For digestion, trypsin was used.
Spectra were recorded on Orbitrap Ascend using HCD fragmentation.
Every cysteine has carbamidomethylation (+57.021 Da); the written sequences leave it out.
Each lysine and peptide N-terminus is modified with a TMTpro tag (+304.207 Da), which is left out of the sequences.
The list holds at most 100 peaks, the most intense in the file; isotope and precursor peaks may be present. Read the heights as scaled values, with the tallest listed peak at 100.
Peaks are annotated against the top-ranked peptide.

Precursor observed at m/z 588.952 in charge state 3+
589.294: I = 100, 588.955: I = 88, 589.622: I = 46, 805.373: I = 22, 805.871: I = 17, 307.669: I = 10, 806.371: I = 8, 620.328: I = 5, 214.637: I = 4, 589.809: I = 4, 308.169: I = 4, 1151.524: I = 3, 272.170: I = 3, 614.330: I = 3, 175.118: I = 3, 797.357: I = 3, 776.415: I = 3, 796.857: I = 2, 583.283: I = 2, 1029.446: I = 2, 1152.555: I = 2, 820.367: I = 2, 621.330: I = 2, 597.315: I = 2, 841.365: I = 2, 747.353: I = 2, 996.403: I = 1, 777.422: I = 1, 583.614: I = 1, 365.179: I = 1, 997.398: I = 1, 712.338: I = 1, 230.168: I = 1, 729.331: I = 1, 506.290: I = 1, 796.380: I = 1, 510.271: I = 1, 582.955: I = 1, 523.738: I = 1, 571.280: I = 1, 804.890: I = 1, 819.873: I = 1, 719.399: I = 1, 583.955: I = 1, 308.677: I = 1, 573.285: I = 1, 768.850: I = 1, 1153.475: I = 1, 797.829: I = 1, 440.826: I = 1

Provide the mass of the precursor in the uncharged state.
The calculation (m/z − 1.00728) × 3 returns 1763.834 Da.

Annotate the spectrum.
175.118 is y1 | 272.170 is y2 | 214.637 is y3++ | 614.330 is y5 | 307.669 is y5++ | 365.179 is y6++ | 523.738 is y9++ | 506.290 is b3 | 620.328 is b4 | 719.399 is b5 | 776.415 is b6 | 1151.524 is b9 | 747.353 is b12++ | 597.315 is y5-NH3 | 712.338 is y6-NH3 | 841.365 is y7-NH3 | 1029.446 is y9-NH3 | 582.955 is prec-H2O+++ | 583.283 is prec-NH3+++ | 588.955 is prec+++ | 308.169 is y5++ isotope | 583.614 is prec-NH3+++ isotope | 589.294 is prec+++ isotope | 621.330 is b4 isotope | 777.422 is b6 isotope

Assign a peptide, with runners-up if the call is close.
GGSNVGMEDGERPR
Confidence: almost certain
Runners-up: nothing close

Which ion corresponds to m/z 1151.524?
m/z: 1151.524 | Ion: b9 | Description: the first 9 residues (GGSNVGMED), charge 1+

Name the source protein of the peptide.
Protein PRRC2A (PRRC2A, P48634, Homo sapiens), residues 1228 to 1241.

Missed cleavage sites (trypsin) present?
It has none.